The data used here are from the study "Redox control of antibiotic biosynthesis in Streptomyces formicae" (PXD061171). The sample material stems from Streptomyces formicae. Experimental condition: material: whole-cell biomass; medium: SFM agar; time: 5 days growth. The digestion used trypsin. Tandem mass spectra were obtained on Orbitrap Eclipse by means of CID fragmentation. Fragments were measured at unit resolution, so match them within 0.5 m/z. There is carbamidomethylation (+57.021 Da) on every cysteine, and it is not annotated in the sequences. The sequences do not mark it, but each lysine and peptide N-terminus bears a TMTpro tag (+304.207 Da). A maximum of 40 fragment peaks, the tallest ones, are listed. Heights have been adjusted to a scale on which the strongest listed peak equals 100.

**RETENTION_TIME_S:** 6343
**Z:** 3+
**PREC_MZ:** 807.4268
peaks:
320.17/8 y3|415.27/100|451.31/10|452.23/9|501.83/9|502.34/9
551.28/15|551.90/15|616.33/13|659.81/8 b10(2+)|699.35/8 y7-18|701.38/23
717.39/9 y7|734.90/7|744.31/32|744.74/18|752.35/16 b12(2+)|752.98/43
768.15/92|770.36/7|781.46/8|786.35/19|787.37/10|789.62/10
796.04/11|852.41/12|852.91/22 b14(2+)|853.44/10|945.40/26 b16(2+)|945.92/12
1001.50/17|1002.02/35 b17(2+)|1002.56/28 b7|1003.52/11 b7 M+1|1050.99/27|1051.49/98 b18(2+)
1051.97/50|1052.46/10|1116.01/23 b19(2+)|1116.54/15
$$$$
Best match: AQAWAAVVESDALSNALVEAT 0.60